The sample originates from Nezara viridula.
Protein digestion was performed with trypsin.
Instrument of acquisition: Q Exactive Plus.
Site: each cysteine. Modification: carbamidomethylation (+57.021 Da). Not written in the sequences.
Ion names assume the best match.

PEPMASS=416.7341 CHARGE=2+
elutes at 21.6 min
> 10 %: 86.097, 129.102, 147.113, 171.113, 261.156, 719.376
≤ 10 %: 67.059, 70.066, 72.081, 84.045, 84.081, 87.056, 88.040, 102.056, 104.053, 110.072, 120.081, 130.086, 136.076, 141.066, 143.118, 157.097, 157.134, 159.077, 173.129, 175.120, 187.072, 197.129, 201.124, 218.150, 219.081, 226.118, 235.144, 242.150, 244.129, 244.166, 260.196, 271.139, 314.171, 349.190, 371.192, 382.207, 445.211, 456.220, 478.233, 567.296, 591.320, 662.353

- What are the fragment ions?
  147.113 -> y(1) | 218.150 -> y(2) | 349.190 -> y(3) | 478.233 -> y(4) | 591.320 -> y(5) | 662.353 -> y(6) | 719.376 -> y(7) | 171.113 -> b(2) | 242.150 -> b(3) | 129.102 -> y(1)-H2O | 130.086 -> y(1)-NH3 | 201.124 -> y(2)-NH3 | 143.118 -> a(2) | 314.171 -> AIE internal | 371.192 -> GAIE internal | 445.211 -> AIEM internal | 84.045 -> immonium E-H2O | 84.081 -> immonium K-NH3 | 86.097 -> immonium L/I | 102.056 -> immonium E | 104.053 -> immonium M

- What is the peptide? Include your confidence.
  LGAIEMAK
Conf.: secure, 99%

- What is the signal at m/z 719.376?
  The signal at m/z 719.376 is annotated y(7): the last 7 residues (GAIEMAK), charge 1+.

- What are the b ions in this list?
  b2 and b3.

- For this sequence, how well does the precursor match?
  The theoretical m/z is 416.7335, which gives an error of +1.5 ppm.